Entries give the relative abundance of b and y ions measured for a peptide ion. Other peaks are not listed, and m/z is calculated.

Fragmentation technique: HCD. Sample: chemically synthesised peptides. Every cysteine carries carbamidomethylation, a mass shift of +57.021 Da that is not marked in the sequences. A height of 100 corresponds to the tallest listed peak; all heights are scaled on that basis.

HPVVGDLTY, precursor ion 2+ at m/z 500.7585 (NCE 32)
    182.08 = 100 "y1"
    235.12 = 29 "b2"
    283.13 = 31 "y2"
    334.19 = 9 "b3"
    410.22 = 5 "b8^2"
    433.26 = 9 "b4"
    490.28 = 4 "b5"
    605.30 = 48 "b6"
    718.39 = 48 "b7"
    819.44 = 16 "b8"

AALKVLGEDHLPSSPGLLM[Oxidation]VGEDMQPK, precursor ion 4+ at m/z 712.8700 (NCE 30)
    143.08 = 1 "b2"
    147.11 = 9 "y1"
    244.17 = 45 "y2"
    256.17 = 2 "b3"
    372.22 = 6 "y3"
    384.26 = 2 "b4"
    483.33 = 9 "b5"
    503.26 = 16 "y4"
    517.79 = 22 "b10^2"
    524.95 = 2 "b16^3"
    525.73 = 9 "y9^2"
    562.65 = 3 "b17^3"
    574.33 = 14 "b11^2"
    582.28 = 10 "y10^2"
    596.41 = 9 "b6"
    600.34 = 7 "b18^3"
    618.29 = 13 "y5"
    649.35 = 7 "b19^3"
    666.37 = 3 "b13^2"
    701.38 = 14 "b21^3"
    709.89 = 18 "b14^2"
    747.33 = 14 "y6"
    758.41 = 2 "b15^2"
    786.92 = 84 "b16^2"
    804.36 = 98 "y7"
    843.46 = 100 "b17^2"
    897.50 = 3 "b9"
    900.01 = 37 "b18^2"
    903.42 = 60 "y8"
    973.52 = 14 "b19^2"
    1034.56 = 7 "b10"
    1050.46 = 26 "y9"
    1147.65 = 18 "b11"
    1163.54 = 5 "y10"
    1418.76 = 3 "b14"

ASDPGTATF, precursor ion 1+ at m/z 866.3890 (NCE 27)
    159.08 = 1 "b2"
    166.09 = 1 "y1"
    267.13 = 3 "y2"
    274.10 = 2 "b3"
    338.17 = 1 "y3"
    371.16 = 6 "b4"
    439.22 = 2 "y4"
    496.24 = 1 "y5"
    529.23 = 30 "b6"
    593.29 = 100 "y6"
    600.26 = 62 "b7"
    701.31 = 30 "b8"
    708.32 = 8 "y7"
    795.35 = 1 "y8"

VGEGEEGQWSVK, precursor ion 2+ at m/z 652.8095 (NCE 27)
    147.11 = 38 "y1"
    157.10 = 56 "b2"
    246.18 = 18 "y2"
    286.14 = 44 "b3"
    333.21 = 53 "y3"
    343.16 = 12 "b4"
    417.21 = 2 "y7^2"
    472.20 = 14 "b5"
    481.73 = 2 "y8^2"
    510.24 = 7 "y9^2"
    519.29 = 41 "y4"
    574.76 = 20 "y10^2"
    601.25 = 9 "b6"
    603.28 = 34 "y11^2"
    647.35 = 11 "y5"
    658.27 = 2 "b7"
    704.37 = 86 "y6"
    786.33 = 7 "b8"
    833.42 = 83 "y7"
    962.46 = 25 "y8"
    972.41 = 6 "b9"
    1019.48 = 100 "y9"
    1059.44 = 5 "b10"
    1148.52 = 19 "y10"
    1158.51 = 3 "b11"
    1205.54 = 54 "y11"

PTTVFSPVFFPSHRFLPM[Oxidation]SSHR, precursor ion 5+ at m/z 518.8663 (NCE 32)
    175.12 = 11 "y1"
    199.11 = 6 "b2"
    200.11 = 1 "y3^2"
    243.62 = 1 "y4^2"
    300.16 = 10 "b3"
    312.18 = 3 "y2"
    365.67 = 13 "y6^2"
    399.22 = 27 "b4"
    428.55 = 3 "y10^3"
    457.56 = 3 "y11^3"
    486.24 = 16 "y4"
    489.91 = 67 "y12^3"
    538.94 = 19 "y13^3"
    546.29 = 13 "b5"
    573.80 = 4 "y9^2"
    587.96 = 8 "y14^3"
    620.98 = 4 "y15^3"
    633.32 = 18 "b6"
    642.32 = 11 "y10^2"
    653.33 = 8 "y16^3"
    682.34 = 2 "y17^3"
    685.84 = 22 "y11^2"
    702.36 = 59 "b18^3"
    730.33 = 12 "y6"
    734.37 = 100 "y12^2"
    807.90 = 15 "y13^2"
    829.45 = 2 "b8"
    881.44 = 20 "y14^2"
    930.97 = 3 "y15^2"

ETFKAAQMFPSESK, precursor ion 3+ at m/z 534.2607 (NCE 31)
    147.11 = 6 "y1"
    231.10 = 1 "b2"
    234.14 = 11 "y2"
    274.14 = 15 "y5^2"
    347.67 = 5 "y6^2"
    363.19 = 4 "y3"
    450.22 = 12 "y4"
    547.27 = 100 "y5"
    612.31 = 3 "y11^2"
    648.34 = 4 "b6"
    685.84 = 4 "y12^2"
    694.34 = 17 "y6"
    736.37 = 1 "y13^2"
    776.39 = 9 "b7"
    825.38 = 10 "y7"
    907.43 = 7 "b8"
    953.44 = 4 "y8"
    1095.51 = 1 "y10"

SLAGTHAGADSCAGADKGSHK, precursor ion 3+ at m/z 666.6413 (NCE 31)
    147.11 = 27 "y1"
    201.12 = 79 "b2"
    272.16 = 25 "b3"
    278.66 = 14 "y5^2"
    284.17 = 13 "y2"
    371.20 = 7 "y3"
    371.70 = 9 "y7^2"
    400.21 = 26 "y8^2"
    428.23 = 26 "y4"
    430.23 = 5 "b5"
    435.73 = 24 "y9^2"
    484.73 = 8 "b11^2"
    515.74 = 12 "y10^2"
    556.32 = 27 "y5"
    559.26 = 20 "y11^2"
    567.29 = 18 "b6"
    600.26 = 64 "b13^2"
    616.77 = 6 "y12^2"
    638.33 = 26 "b7"
    671.35 = 27 "y6"
    680.80 = 40 "y14^2"
    716.32 = 55 "y15^2"
    742.38 = 18 "y7"
    766.38 = 10 "b9"
    784.85 = 64 "y16^2"
    785.85 = 34 "b17^2"
    799.41 = 95 "y8"
    814.36 = 6 "b18^2"
    835.37 = 18 "y17^2"
    857.88 = 7 "b19^2"
    863.88 = 42 "y18^2"
    870.44 = 50 "y9"
    881.41 = 35 "b10"
    899.40 = 100 "y19^2"
    926.41 = 22 "b20^2"
    968.44 = 21 "b11"
    1117.51 = 9 "y11"
    1128.47 = 12 "b12"
    1199.51 = 8 "b13"
    1327.57 = 7 "b15"
    1431.63 = 5 "y15"
    1442.60 = 10 "b16"

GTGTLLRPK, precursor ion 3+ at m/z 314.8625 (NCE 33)
    147.11 = 22 "y1"
    159.08 = 22 "b2"
    244.17 = 35 "y2"
    257.18 = 3 "y4^2"
    313.72 = 14 "y5^2"
    364.24 = 4 "y6^2"
    400.27 = 30 "y3"
    513.35 = 100 "y4"
    626.43 = 55 "y5"

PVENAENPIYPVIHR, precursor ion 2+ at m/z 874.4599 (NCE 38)
    175.12 = 25 "y1"
    197.13 = 31 "b2"
    312.18 = 14 "y2"
    326.17 = 25 "b3"
    425.26 = 7 "y3"
    440.21 = 15 "b4"
    511.25 = 13 "b5"
    621.38 = 55 "y5"
    640.29 = 8 "b6"
    754.34 = 2 "b7"
    784.45 = 27 "y6"
    897.53 = 9 "y7"
    994.58 = 100 "y8"
    1108.63 = 31 "y9"
    1237.67 = 18 "y10"
    1308.71 = 10 "y11"
    1422.75 = 9 "y12"
    1551.79 = 6 "y13"

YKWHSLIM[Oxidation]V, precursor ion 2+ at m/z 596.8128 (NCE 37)
    118.09 = 13 "y1"
    265.12 = 100 "y2"
    292.17 = 27 "b2"
    308.16 = 2 "b4^2"
    351.67 = 6 "b5^2"
    378.21 = 14 "y3"
    408.21 = 27 "b6^2"
    464.76 = 17 "b7^2"
    478.24 = 16 "b3"
    538.27 = 3 "b8^2"
    615.30 = 17 "b4"
    702.34 = 13 "b5"
    815.42 = 33 "b6"
    928.50 = 18 "b7"
    1029.56 = 3 "y8"

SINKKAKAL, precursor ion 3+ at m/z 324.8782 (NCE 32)
    132.10 = 82 "y1"
    201.12 = 28 "b2"
    203.14 = 41 "y2"
    321.70 = 14 "b6^2"
    329.73 = 13 "y6^2"
    331.23 = 46 "y3"
    386.76 = 72 "y7^2"
    402.27 = 43 "y4"
    443.30 = 13 "y8^2"
    530.37 = 100 "y5"
    642.39 = 16 "b6"
    658.46 = 28 "y6"
    772.50 = 21 "y7"

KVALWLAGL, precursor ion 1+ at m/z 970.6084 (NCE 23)
    412.29 = 9 "b4"
    559.32 = 10 "y5"
    598.37 = 36 "b5"
    672.41 = 4 "y6"
    711.46 = 65 "b6"
    743.45 = 5 "y7"
    782.49 = 100 "b7"
    839.51 = 28 "b8"